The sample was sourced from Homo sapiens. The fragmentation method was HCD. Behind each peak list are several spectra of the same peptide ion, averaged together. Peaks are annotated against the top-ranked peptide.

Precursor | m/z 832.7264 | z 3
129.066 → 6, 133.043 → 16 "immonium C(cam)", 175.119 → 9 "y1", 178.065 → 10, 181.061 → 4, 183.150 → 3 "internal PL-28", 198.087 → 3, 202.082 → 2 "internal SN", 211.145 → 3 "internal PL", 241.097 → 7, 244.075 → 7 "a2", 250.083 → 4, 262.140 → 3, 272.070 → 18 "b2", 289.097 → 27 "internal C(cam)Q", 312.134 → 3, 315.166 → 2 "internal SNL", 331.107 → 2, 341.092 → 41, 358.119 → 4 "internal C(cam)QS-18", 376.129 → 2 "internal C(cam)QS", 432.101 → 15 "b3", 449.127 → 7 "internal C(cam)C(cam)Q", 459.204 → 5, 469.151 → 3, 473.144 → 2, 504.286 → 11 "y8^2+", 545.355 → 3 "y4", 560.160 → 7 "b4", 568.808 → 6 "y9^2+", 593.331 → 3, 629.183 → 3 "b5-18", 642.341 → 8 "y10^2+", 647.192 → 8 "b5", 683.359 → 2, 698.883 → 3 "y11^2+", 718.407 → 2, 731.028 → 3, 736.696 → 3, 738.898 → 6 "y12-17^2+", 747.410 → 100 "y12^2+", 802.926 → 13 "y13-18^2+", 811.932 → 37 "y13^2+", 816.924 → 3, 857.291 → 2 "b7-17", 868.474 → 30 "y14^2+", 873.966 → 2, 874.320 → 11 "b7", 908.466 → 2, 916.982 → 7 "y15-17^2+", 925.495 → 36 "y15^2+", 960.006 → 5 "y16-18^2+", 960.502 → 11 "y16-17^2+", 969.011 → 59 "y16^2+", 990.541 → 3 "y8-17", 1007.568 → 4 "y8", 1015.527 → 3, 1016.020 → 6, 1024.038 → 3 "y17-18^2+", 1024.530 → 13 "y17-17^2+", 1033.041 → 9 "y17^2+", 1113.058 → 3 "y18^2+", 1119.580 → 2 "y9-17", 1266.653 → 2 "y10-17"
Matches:
1) E(pyro)C(cam)C(cam)QSNLEPLFEGYIETLRR	0.99
Molecular formula: C107H166N30O35S2 | Monoisotopic mass: 2495.1573 Da | Cleavages seen: 13 of 19